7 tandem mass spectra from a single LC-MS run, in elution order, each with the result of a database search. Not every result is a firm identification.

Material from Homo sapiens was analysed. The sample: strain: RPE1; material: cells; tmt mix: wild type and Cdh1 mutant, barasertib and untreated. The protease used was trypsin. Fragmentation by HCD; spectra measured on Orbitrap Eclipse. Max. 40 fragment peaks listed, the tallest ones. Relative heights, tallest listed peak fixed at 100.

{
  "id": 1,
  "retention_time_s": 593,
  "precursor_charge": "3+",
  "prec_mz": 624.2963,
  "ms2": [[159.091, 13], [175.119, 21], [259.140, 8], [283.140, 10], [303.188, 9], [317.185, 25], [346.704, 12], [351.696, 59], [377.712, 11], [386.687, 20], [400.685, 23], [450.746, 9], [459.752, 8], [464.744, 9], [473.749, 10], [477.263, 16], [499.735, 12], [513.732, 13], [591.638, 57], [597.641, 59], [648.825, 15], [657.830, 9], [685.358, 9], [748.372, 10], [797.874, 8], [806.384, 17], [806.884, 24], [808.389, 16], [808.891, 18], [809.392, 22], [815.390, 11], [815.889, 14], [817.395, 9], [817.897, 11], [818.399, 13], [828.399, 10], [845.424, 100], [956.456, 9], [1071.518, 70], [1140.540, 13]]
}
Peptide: [+304.2071]-GDRS[+79.9663]PEPGQTWTR
Certainty: 0.99
Annotated peaks:
y7: 845.424
y9: 1071.518
b4-H3PO4++: 351.696
parent-H3PO4+++: 591.638
b3++: 317.185
b4++: 400.685
y1: 175.119
b2: 477.263
y11-H3PO4++: 648.825
immonium W: 159.091
b6++: 513.732
y10-H3PO4: 1140.540
y6: 748.372
y7-NH3: 828.399
internal PGQ: 283.140
b6-H3PO4++: 464.744
y8-H2O: 956.456
y2-NH3: 259.140

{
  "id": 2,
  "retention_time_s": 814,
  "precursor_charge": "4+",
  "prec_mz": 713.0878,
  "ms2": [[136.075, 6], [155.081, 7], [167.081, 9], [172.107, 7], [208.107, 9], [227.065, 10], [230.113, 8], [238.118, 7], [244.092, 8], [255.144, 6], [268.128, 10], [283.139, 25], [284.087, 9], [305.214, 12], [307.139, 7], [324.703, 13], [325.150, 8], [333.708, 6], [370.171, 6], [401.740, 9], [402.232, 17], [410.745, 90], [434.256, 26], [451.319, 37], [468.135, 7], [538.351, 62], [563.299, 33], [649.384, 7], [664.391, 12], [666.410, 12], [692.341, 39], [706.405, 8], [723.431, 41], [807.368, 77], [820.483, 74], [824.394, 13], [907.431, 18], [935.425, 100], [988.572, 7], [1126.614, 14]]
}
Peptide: [+304.2071]-EEEDQPSTSATQSS[+79.9663]PAPGQSK[+304.2071]
Certainty: 0.45
Alternatives: [+304.2071]-EEEDQPSTS[+79.9663]ATQSSPAPGQSK[+304.2071] (confidence 0.15); [+304.2071]-EEEDQPS[+79.9663]TSATQSSPAPGQSK[+304.2071] (confidence 0.15); [+304.2071]-EEEDQPSTSATQS[+79.9663]SPAPGQSK[+304.2071] (confidence 0.10)
Annotated peaks under the best match:
b5: 935.425
y5++: 410.745
b4: 807.368
y5: 820.483
y2: 538.351
y4: 723.431
b3: 692.341
y1: 451.319
b2: 563.299
b1: 434.256
internal PGQ: 283.139
a5: 907.431
y5-NH3++: 402.232
y3-H2O++: 324.703
whole tag: 305.214
y3: 666.410
y5-H2O++: 401.740
internal TQ: 230.113
y4-NH3: 706.405
internal DQ: 244.092
internal PG: 155.081
y3-NH3: 649.384
y7: 988.572
y3++: 333.708
internal PGQS: 370.171

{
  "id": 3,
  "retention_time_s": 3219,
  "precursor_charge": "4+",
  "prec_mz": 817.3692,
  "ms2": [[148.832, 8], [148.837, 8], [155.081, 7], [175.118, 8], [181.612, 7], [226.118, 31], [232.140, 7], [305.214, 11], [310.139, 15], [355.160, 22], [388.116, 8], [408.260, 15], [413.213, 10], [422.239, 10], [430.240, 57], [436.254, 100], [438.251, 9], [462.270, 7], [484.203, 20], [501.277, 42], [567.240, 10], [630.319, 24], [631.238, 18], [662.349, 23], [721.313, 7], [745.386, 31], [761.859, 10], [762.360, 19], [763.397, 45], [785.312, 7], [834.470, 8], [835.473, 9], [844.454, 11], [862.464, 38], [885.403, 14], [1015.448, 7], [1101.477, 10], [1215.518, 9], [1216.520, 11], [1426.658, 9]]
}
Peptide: [+304.2071]-MPETVPQEEM[+15.9949]PGPPLNSES[+79.9663]GEEAPTGR
Certainty: 0.95
Annotated peaks:
b1: 436.254
y4: 430.240
b4: 763.397
y5: 501.277
b5: 862.464
internal PQ: 226.118
b4-H2O: 745.386
y6: 630.319
b3: 662.349
internal PQE: 355.160
internal PQEE: 484.203
internal PQEEM[+15.9949]: 631.238
a1: 408.260
y9-H3PO4: 885.403
y12-H3PO4 isotope: 1216.520
whole tag: 305.214
b5-H2O: 844.454
internal PPLN: 422.239
y11-H3PO4: 1101.477
y15-H3PO4++: 761.859
y4-NH3: 413.213
y12-H3PO4: 1215.518
y1: 175.118
a5: 834.470
internal PG: 155.081
y2: 232.140
internal PGPPL: 462.270

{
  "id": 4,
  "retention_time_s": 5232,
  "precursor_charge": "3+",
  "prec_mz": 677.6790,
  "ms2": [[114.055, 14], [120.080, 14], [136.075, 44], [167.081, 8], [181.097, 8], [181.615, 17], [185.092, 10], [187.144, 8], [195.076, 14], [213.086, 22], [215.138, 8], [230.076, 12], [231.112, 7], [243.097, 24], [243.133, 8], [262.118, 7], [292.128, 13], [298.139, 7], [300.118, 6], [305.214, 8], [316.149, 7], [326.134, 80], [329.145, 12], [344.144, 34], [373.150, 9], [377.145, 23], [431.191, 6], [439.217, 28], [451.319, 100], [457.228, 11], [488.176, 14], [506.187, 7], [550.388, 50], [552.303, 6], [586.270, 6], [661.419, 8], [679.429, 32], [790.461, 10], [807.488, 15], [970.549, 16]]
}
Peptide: [+42.0106]-AETLEFNDVYQEVK[+304.2071]
Certainty: 0.99
Annotated peaks:
y1: 451.319
b3-H2O: 326.134
y2: 550.388
immonium Y: 136.075
b3: 344.144
y3: 679.429
b4-H2O: 439.217
b2: 243.097
internal FND: 377.145
y5: 970.549
y4: 807.488
b1: 114.055
immonium F: 120.080
internal YQ: 292.128
internal ND: 230.076
internal NDV: 329.145
b4: 457.228
y4-NH3: 790.461
internal LE: 243.133
internal TL-CO: 187.144
whole tag: 305.214
internal TL: 215.138
y3-H2O: 661.419
a3: 316.149
internal EFND: 506.187
internal FN: 262.118
b5: 586.270

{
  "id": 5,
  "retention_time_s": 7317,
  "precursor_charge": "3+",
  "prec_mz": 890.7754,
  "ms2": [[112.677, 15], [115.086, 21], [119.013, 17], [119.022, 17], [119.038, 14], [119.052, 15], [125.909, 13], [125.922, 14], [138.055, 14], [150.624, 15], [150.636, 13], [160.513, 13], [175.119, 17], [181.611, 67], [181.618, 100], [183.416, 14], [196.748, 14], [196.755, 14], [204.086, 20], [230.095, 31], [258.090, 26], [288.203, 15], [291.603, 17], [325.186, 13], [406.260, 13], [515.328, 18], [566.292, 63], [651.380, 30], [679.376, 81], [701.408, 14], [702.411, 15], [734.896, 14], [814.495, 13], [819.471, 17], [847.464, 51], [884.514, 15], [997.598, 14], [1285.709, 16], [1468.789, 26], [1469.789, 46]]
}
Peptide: [+304.2071]-TC[+57.0215]LPAPC[+57.0215]PSSSNIS[+79.9663]LWNILR
Certainty: 0.45
Alternatives: [+304.2071]-TC[+57.0215]LPAPC[+57.0215]PSSS[+79.9663]NISLWNILR (confidence 0.20); [+304.2071]-TC[+57.0215]LPAPC[+57.0215]PSS[+79.9663]SNISLWNILR (confidence 0.15); [+304.2071]-TC[+57.0215]LPAPC[+57.0215]PS[+79.9663]SSNISLWNILR (confidence 0.15)
Annotated peaks under the best match:
b3: 679.376
b2: 566.292
b5: 847.464
a3: 651.380
y13-H3PO4: 1468.789
y4: 515.328
a5: 819.471
y1: 175.119
y2: 288.203
y5: 701.408
y13-H3PO4++: 734.896
y6: 814.495
b1: 406.260

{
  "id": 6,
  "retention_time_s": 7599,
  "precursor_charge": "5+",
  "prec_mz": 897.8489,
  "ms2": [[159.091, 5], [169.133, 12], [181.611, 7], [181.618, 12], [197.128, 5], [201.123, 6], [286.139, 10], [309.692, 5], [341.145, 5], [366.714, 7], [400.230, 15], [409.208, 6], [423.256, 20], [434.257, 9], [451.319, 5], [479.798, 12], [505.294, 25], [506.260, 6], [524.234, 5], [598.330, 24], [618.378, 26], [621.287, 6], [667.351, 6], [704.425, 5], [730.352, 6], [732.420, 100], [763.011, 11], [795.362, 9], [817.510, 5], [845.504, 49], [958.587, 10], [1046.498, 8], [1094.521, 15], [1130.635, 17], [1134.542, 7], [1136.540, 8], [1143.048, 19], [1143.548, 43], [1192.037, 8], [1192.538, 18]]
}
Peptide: [+304.2071]-EALNIIGDISTSTVSTPVPPPVDDTWLQSASSHS[+79.9663]PTPQR
Certainty: 0.85
Annotated peaks:
b4: 732.420
b5: 845.504
y21-H3PO4++ isotope: 1143.548
b3: 618.378
b2: 505.294
y5: 598.330
y21-H3PO4++: 1143.048
y21++ isotope: 1192.538
b8: 1130.635
y20-H3PO4++: 1094.521
y3: 400.230
internal PV-CO: 169.133
b6: 958.587
internal IGD: 286.139
b1: 434.257
y21++: 1192.037
y11-H3PO4: 1136.540
internal PPVD: 409.208
internal PPPVD: 506.260
internal PPPVDD: 621.287
internal IS: 201.123
y6-H3PO4: 667.351
a5: 817.510
immonium W: 159.091
internal PPVDD: 524.234
a4: 704.425
internal PV: 197.128

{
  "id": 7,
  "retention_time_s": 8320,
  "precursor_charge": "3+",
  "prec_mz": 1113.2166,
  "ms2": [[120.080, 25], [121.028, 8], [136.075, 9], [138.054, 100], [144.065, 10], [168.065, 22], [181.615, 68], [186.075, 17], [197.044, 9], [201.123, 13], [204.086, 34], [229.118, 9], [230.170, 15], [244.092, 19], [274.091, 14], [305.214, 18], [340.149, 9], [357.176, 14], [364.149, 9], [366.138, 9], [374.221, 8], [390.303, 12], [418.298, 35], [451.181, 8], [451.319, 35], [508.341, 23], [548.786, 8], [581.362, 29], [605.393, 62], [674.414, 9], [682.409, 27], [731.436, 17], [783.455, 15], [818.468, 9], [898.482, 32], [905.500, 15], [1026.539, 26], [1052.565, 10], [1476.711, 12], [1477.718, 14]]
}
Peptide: [+304.2071]-LYTTDQSTFDILQDLEFSSGS[+79.9663]PGK[+304.2071]
Certainty: 0.98
Annotated peaks:
y3: 605.393
y1: 451.319
b1: 418.298
b5: 898.482
b2: 581.362
b3: 682.409
b6: 1026.539
immonium F: 120.080
y2: 508.341
internal DQ: 244.092
whole tag: 305.214
y5-H3PO4: 731.436
y7-H3PO4: 905.500
b4: 783.455
internal LQD: 357.176
b10 isotope: 1477.718
internal DI-CO: 201.123
a1: 390.303
b10: 1476.711
y8-H3PO4: 1052.565
y6-H3PO4: 818.468
internal TFD: 364.149
internal DI: 229.118
y4-H3PO4: 674.414
immonium Y: 136.075
internal STFD: 451.181